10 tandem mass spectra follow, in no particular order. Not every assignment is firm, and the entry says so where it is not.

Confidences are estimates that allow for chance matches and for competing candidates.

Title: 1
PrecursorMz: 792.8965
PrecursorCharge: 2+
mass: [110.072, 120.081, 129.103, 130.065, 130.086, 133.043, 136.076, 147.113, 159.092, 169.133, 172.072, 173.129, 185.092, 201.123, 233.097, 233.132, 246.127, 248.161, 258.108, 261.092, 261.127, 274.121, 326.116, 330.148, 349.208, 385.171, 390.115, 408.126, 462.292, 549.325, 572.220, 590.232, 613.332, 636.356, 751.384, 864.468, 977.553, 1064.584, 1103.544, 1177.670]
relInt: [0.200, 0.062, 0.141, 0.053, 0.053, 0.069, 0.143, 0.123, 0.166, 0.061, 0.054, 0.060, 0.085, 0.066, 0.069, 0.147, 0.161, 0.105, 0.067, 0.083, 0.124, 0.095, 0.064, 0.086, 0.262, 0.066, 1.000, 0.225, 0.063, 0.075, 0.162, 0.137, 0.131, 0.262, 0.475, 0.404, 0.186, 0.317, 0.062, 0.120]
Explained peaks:
- 147.113: y1+ +K
- 248.161: y2+ +T
- 349.208: y3+ +T
- 462.292: y4+ +I
- 549.325: y5+ +S
- 636.356: y6+ +S
- 751.384: y7+ +N[+0.9840]
- 864.468: y8+ +I
- 977.553: y9+ +I
- 1064.584: y10+ +S
- 1177.670: y11+ +L
- 261.092: b2+ +EM
- 408.126: b3+ +M[+15.9949]
- 129.103: y1-H2O+
- 130.086: y1-NH3+
- 390.115: b3-H2O+
- 590.232: b5-H2O+
- 233.097: a2+
- 173.129: internal LS-CO
- 201.123: internal LS
- 233.132: internal M[+15.9949]L-CO
- 261.127: internal M[+15.9949]L
Sequences that fit:
1) EMM[+15.9949]LSIIN[+0.9840]SSITTK (secure, 98%)

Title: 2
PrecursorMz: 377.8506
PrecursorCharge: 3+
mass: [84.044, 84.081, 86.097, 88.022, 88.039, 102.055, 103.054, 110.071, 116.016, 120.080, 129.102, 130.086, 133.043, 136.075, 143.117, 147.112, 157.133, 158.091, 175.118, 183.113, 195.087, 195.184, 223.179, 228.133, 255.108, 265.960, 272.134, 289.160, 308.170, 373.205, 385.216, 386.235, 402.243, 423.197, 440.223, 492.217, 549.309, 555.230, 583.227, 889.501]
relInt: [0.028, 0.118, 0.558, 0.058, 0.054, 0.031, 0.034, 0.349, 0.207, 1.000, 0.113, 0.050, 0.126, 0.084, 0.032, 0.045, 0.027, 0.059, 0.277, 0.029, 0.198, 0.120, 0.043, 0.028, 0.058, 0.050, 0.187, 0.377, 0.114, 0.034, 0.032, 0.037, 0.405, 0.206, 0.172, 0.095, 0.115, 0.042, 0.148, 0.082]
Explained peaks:
- 175.118: y1+ +R
- 289.160: y2+ +N
- 402.243: y3+ +I
- 549.309: y4+ +F
- 195.087: b2+ +HG
- 308.170: b3+ +I
- 423.197: b4+ +N[+0.9840]
- 583.227: b5+ +C[+57.0215]
- 158.091: y1-NH3+
- 272.134: y2-NH3+
- 385.216: y3-NH3+
- 555.230: a5+
- 228.133: internal IN
- 86.097: immonium L/I
- 110.071: immonium H
- 120.080: immonium F
- 133.043: immonium C(cam)
Sequences that fit:
1) HGIN[+0.9840]C[+57.0215]FINR (secure, 99%)

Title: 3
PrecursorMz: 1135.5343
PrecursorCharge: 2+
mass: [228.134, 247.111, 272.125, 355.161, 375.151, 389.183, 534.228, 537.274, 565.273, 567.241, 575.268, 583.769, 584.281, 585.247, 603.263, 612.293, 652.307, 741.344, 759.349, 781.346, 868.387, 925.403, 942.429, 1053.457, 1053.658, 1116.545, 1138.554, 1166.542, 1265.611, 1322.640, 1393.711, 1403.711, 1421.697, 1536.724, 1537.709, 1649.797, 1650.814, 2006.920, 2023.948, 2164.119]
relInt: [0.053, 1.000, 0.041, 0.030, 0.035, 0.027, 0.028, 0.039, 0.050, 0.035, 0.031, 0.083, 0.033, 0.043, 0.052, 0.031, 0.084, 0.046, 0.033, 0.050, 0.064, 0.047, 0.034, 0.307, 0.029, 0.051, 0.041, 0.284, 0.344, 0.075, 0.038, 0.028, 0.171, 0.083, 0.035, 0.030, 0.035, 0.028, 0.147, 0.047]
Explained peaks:
- 247.111: y2+ +PM
- 534.228: y5+ +TGE
- 228.134: b2+ +VQ
- 565.273: b5+ +AEH
- 652.307: b6+ +S
- 781.346: b7+ +E
- 868.387: b8+ +S
- 925.403: b9+ +G
- 1053.457: b10+ +Q
- 1166.542: b11+ +L
- 583.769: b11++
- 1265.611: b12+ +V
- 1322.640: b13+ +G
- 1421.697: b14+ +V
- 1536.724: b15+ +D
- 1649.797: b16+ +L
- 2023.948: b20+
- 575.268: b11-NH3++
- 1403.711: b14-H2O+
- 2006.920: b20-NH3+
- 537.274: a5+
- 1138.554: a11+
- 1393.711: a14+
- 272.125: internal GVD
- 375.151: internal STGE
- 1650.814: b16+ isotope
Sequences that fit:
1) VQAEHSESGQLVGVDLSTGEPM (secure, 99%)

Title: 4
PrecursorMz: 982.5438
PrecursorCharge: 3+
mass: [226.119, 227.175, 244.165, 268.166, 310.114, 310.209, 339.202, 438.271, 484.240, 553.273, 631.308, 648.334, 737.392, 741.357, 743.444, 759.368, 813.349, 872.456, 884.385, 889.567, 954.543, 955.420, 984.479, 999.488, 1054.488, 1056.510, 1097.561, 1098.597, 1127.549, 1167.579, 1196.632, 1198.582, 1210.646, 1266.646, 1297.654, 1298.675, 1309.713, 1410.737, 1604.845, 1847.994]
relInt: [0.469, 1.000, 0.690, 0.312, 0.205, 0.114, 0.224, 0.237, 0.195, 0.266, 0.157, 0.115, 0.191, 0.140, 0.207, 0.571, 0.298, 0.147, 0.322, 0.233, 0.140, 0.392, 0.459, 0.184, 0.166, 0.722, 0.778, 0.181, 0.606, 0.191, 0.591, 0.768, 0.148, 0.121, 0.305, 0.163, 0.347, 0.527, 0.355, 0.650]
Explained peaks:
- 244.165: y2+ +PK
- 553.273: y5+ +HGD
- 737.392: y7+ +AL
- 999.488: y9+ +FD
- 1056.510: y10+ +G
- 1127.549: y11+ +A
- 1198.582: y12+ +A
- 1297.654: y13+ +V
- 1410.737: y14+ +L
- 1847.994: y18+
- 227.175: b2+ +IL
- 226.119: internal QP
- 268.166: internal PVA
- 310.114: internal HGD
- 339.202: internal PQL
- 438.271: internal PQLV
- 484.240: internal PVASE
- 631.308: internal PVASEF
Sequences that fit:
1) ILLPVASEFQPQLVLVAAGFDALHGDPK (probable, 90%)

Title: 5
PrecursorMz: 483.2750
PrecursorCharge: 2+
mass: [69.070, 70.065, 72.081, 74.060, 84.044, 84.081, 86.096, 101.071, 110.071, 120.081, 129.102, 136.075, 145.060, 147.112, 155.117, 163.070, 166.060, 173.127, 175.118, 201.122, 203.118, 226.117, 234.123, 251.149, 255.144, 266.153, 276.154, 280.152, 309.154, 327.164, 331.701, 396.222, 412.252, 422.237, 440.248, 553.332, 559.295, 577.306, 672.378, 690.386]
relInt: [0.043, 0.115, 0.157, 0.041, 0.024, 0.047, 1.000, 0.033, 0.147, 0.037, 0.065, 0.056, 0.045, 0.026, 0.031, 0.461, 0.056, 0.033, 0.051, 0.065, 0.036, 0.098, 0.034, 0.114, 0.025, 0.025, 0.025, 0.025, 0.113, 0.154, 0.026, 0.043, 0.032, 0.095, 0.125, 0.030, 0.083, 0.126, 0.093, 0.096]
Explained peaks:
- 163.070: y2+ +SG
- 276.154: y3+ +I
- 251.149: b2+ +IH
- 577.306: b5+ +PQT
- 690.386: b6+ +I
- 145.060: y2-H2O+
- 559.295: b5-H2O+
- 280.152: b5-H2O++
- 672.378: b6-H2O+
- 173.127: internal IS-CO
- 201.122: internal IS
- 226.117: internal PQ
- 309.154: internal PQT-H2O
- 327.164: internal PQT
- 440.248: internal PQTI
- 553.332: internal PQTII
- 70.065: immonium P
- 74.060: immonium T
- 84.044: immonium Q-NH3
- 86.096: immonium L/I
- 101.071: immonium Q
- 110.071: immonium H
Sequences that fit:
1) IHPQTIISG (secure, 98%)

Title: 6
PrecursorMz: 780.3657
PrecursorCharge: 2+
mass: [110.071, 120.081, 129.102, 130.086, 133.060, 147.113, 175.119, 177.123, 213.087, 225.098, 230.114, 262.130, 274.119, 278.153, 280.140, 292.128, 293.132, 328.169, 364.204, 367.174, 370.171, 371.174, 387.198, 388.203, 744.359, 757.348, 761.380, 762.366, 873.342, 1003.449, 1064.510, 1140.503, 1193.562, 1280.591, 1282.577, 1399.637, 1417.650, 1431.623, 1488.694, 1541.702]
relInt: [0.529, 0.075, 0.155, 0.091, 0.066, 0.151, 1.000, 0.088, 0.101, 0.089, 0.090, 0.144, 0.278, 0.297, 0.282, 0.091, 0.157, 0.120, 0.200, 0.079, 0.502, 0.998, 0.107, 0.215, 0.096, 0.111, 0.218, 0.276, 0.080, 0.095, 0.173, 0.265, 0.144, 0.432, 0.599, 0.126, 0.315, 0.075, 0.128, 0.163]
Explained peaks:
- 147.113: y1+ +K
- 278.153: y2+ +M
- 757.348: y7+
- 1064.510: y10+ +GHI
- 1193.562: y11+ +E
- 1280.591: y12+ +S
- 1417.650: y13+ +H
- 1488.694: y14+ +A
- 280.140: b3+ +AAH
- 367.174: b4+ +S
- 1282.577: b13+
- 129.102: y1-H2O+
- 130.086: y1-NH3+
- 370.171: y7-H2O++
- 1399.637: y13-H2O+
- 262.130: b3-H2O+
- 225.098: internal HS
- 230.114: internal TAG
- 110.071: immonium H
Sequences that fit:
1) AAHSEGHITAGLDMK with a sodium ion in place of a proton (+21.982 Da) (unlocalised) (probable, 90%)

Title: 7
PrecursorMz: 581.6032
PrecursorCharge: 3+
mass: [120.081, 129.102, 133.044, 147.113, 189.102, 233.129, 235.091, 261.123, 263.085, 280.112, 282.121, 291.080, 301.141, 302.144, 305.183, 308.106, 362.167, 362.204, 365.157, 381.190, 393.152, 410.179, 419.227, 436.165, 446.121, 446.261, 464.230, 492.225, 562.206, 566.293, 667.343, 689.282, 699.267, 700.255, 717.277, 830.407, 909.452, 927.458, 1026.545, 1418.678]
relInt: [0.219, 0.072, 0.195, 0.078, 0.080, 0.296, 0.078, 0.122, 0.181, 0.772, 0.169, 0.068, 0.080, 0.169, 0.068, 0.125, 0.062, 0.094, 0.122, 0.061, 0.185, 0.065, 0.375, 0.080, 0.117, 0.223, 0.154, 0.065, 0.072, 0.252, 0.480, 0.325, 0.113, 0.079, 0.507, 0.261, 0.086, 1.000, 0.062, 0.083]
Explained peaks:
- 147.113: y1+ +K
- 305.183: y3+ +GT
- 362.204: y4+ +G
- 419.227: y5+ +G
- 566.293: y6+ +F
- 667.343: y7+ +T
- 830.407: y8+ +Y
- 927.458: y9+ +P
- 464.230: y9++
- 308.106: b2+ +C[+57.0215]F
- 436.165: b3+ +Q
- 717.277: b6+ +GSH
- 129.102: y1-H2O+
- 909.452: y9-H2O+
- 1418.678: y14-NH3+
- 562.206: b5-H2O+
- 699.267: b6-H2O+
- 700.255: b6-NH3+
- 133.044: a1+
- 280.112: a2+
- 689.282: a6+
- 233.129: internal PY-CO
- 261.123: internal PY
- 282.121: internal GSH
- 381.190: internal GSHV
- 410.179: internal QGSH
- 120.081: immonium F
Sequences that fit:
1) C[+57.0215]FQGSHVPYTFGGGTK (secure, 99%)

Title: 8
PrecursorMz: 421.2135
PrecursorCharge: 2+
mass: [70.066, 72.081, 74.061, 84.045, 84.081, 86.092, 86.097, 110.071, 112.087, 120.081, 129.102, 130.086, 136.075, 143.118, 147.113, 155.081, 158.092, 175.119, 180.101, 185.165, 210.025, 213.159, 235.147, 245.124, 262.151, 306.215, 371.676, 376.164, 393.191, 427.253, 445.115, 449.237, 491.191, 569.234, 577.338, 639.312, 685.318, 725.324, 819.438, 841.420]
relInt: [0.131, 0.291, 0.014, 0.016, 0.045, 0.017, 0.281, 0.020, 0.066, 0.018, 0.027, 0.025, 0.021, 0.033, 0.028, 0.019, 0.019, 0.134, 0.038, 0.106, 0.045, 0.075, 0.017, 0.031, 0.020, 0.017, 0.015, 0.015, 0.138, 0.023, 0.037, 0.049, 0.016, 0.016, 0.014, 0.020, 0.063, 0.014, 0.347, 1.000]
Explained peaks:
- 175.119: y1+ +R
- 262.151: y2+ +S
- 393.191: y3+ +M
- 371.676: y6++ +LVD[+21.9819]
- 213.159: b2+ +VL
- 449.237: b4+ +VD[+21.9819]
- 158.092: y1-NH3+
- 245.124: y2-NH3+
- 376.164: y3-NH3+
- 725.324: y6-NH3+
- 185.165: a2+
- 841.420: prec+
- 72.081: immonium V
- 86.097: immonium L/I
- 112.087: immonium R-NH3
Sequences that fit:
1) VLVDMSR with a sodium ion in place of a proton (+21.982 Da) (unlocalised) (probable, 90%)

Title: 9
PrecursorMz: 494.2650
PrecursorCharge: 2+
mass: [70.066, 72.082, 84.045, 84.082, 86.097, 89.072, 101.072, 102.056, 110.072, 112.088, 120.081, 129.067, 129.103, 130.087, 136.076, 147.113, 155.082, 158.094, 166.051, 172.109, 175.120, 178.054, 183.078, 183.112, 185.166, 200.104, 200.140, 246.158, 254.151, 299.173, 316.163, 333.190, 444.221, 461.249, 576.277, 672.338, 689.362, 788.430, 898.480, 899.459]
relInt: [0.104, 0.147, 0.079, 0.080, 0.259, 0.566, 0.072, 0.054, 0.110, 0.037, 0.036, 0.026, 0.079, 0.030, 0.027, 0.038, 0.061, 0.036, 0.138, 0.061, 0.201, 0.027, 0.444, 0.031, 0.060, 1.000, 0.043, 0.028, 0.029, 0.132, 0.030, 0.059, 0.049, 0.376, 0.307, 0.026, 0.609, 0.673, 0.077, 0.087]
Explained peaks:
- 175.120: y1+ +R
- 246.158: y2+ +A
- 333.190: y3+ +S
- 461.249: y4+ +Q
- 576.277: y5+ +D
- 689.362: y6+ +L
- 788.430: y7+ +V
- 200.104: b2+ +AQ
- 299.173: b3+ +V
- 158.094: y1-NH3+
- 316.163: y3-NH3+
- 444.221: y4-NH3+
- 672.338: y6-NH3+
- 898.480: y8-H2O+
- 899.459: y8-NH3+
- 183.078: b2-NH3+
- 172.109: a2+
- 72.082: immonium V
- 84.045: immonium Q-NH3
- 86.097: immonium L/I
- 101.072: immonium Q
- 112.088: immonium R-NH3
Sequences that fit:
1) AQVLDQSAR (secure, 99%)

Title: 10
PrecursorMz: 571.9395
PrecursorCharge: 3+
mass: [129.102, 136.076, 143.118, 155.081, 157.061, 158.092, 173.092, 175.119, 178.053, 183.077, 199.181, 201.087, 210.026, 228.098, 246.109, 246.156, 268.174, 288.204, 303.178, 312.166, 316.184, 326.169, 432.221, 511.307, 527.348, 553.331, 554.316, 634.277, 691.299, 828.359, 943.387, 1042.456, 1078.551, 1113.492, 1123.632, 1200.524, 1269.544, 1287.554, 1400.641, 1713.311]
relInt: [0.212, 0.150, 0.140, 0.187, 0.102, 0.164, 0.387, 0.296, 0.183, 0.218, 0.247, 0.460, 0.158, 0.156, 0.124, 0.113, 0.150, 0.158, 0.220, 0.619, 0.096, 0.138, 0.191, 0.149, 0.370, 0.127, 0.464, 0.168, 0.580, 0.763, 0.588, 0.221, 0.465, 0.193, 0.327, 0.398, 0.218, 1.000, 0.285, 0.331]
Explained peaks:
- 175.119: y1+ +R
- 246.156: y2+ +A
- 432.221: y3+ +E[+57.0215]
- 634.277: y5+ +SD
- 691.299: y6+ +G
- 828.359: y7+ +H
- 943.387: y8+ +D
- 1042.456: y9+ +V
- 1113.492: y10+ +A
- 1200.524: y11+ +S
- 1287.554: y12+ +S
- 1400.641: y13+ +L
- 201.087: b2+ +EA
- 158.092: y1-NH3+
- 1269.544: y12-H2O+
- 183.077: b2-H2O+
- 173.092: a2+
- 228.098: internal SSA-H2O
- 246.109: internal SSA
Sequences that fit:
1) EALLSSAVDHGSDE[+57.0215]AR (favoured, 70%)
2) none of these (outside chance, 30%)

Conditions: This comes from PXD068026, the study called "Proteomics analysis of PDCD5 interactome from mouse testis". Taxon: Mus musculus. Digestion protease: trypsin. The mass spectrometer used for acquisition was Q Exactive Plus. Peaks come from MaxQuant's processed lists, in which most multiply charged fragments are given as 1+.